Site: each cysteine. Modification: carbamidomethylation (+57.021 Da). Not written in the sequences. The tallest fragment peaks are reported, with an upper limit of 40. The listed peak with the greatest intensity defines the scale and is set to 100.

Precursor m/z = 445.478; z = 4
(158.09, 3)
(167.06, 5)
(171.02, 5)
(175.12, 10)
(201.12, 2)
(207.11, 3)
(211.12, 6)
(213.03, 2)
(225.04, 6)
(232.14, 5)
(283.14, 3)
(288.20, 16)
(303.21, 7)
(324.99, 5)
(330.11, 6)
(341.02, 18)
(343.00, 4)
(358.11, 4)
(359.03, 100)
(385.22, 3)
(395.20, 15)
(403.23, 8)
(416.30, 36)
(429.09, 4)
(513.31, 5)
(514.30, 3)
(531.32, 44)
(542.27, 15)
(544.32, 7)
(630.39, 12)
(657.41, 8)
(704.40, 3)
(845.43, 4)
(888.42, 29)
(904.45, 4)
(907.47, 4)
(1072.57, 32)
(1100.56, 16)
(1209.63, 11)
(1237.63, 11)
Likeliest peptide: ARPEYMRPVHFYGR
Chance of being right: 0.90
Modified residues: none
Calculated monoisotopic mass: 1777.8835 Da
Share of listed intensity explained: 27%
Bonds covered: 6 of 13
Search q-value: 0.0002
Precursor neutral mass: 1777.883 Da
Order taken from the database: A1-R7, P8-V9
Ions assigned: 175.12 [y1 +R], 232.14 [y2 +G], 395.20 [y3 +Y], 542.27 [y4 +F], 904.45 [b7], 1100.56 [b9 +PV], 1237.63 [b10 +H], 158.09 [y1-NH3], 845.43 [y13-H2O^2], 211.12 [b2-NH3], 1072.57 [a9], 1209.63 [a10]

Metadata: Recorded for this sample: organism: Carassius carassius. The enzyme used for digestion was trypsin. Which instrument? Q Exactive.